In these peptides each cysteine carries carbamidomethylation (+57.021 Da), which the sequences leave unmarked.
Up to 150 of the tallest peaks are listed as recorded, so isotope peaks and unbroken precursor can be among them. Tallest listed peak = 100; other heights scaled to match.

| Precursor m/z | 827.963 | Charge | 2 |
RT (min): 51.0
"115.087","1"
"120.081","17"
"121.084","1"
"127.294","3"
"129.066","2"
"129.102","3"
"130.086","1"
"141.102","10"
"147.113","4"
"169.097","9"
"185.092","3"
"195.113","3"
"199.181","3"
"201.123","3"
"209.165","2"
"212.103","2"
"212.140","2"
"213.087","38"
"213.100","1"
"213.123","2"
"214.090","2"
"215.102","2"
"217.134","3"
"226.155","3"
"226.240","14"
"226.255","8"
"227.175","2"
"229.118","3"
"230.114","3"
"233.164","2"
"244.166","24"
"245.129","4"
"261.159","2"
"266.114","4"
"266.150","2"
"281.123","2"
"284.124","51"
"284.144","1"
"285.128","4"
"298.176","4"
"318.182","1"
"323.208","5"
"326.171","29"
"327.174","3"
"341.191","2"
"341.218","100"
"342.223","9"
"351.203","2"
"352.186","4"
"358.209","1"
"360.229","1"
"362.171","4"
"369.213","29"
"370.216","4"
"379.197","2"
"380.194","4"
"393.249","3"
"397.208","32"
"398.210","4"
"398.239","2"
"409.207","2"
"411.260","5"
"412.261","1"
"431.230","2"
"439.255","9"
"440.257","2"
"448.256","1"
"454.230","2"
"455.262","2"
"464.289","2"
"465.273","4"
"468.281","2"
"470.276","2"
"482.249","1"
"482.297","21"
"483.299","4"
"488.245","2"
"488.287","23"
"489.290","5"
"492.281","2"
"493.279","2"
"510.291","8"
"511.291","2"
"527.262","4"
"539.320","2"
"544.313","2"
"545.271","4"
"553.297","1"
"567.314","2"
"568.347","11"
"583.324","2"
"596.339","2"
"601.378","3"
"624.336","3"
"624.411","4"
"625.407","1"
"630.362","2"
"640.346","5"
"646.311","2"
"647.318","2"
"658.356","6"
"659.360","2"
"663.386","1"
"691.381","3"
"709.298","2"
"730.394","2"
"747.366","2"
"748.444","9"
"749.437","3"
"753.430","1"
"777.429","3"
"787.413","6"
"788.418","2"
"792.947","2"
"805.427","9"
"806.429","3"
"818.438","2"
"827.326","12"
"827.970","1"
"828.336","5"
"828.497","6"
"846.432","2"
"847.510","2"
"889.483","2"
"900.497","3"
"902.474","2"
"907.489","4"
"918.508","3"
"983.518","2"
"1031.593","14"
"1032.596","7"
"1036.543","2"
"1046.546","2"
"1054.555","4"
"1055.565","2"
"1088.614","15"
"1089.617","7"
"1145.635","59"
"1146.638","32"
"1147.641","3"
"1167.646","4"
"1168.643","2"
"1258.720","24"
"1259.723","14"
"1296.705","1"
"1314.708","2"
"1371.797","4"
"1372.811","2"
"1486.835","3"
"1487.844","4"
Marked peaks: 147.113 y1, 244.166 y2, 341.218 y3, 488.287 y4, 748.444 y6, 847.510 y7, 1031.593 y9, 1088.614 y10, 1145.635 y11, 1258.720 y12, 1371.797 y13, 1486.835 y14, 169.097 b2, 284.124 b3, 397.208 b4, 510.291 b5, 567.314 b6, 624.336 b7, 907.489 b10, 1054.555 b11, 1167.646 b12, 1314.708 b13, 129.102 y1-H2O, 130.086 y1-NH3, 226.155 y2-H2O, 323.208 y3-H2O, 470.276 y4-H2O, 266.114 b3-H2O, 379.197 b4-H2O, 492.281 b5-H2O, 889.483 b10-H2O, 1036.543 b11-H2O, 1296.705 b13-H2O, 141.102 a2, 369.213 a4, 482.297 a5, 539.320 a6, 596.339 a7, 827.970 precursor++, 185.092 int PS, 195.113 int PP, 199.181 int LL-CO, 201.123 int DL-CO, 212.103 int GGP, 213.087 int PD, 217.134 int FP-CO, 227.175 int LL, 229.118 int DL, 233.164 int FI-CO, 245.129 int FP, 261.159 int FI, 326.171 int PDL, 360.229 int VFI, 431.230 int PSVF, 439.255 int PDLL, 544.313 int PSVFI, 553.297 int PDLLGG, 691.381 int PSVFIF, 120.081 immonium F, 121.084 immonium F iso1, 214.090 int PD iso1, 285.128 b3 iso1, 327.174 int PDL iso1, 342.223 y3 iso1, 370.216 a4 iso1, 398.210 b4 iso1, 440.257 int PDLL iso1, 483.299 a5 iso1, 489.290 y4 iso1, 511.291 b5 iso1, 1032.596 y9 iso1, 1055.565 b11 iso1, 1089.617 y10 iso1, 1146.638 y11 iso1, 1147.641 y11 iso2, 1168.643 b12 iso1, 1259.723 y12 iso1, 1372.811 y13 iso1, 1487.844 y14 iso1
Putative IDs:
1. APDLLGGPSVFIFPPK (99%)
Elemental formula: C81H123N17O20 | Theoretical neutral mass: 1653.9130 Da | Backbone bonds with an ion: 13 of 15 | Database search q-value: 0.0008 | Specificity: one end was not made by the enzyme

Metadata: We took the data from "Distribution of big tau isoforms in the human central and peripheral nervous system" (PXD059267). The biological source of the sample is Homo sapiens. Experimental condition: material: spinal cord. Protein digestion was performed with trypsin. The instrument in this experiment was Orbitrap Exploris 480; ions were fragmented by HCD.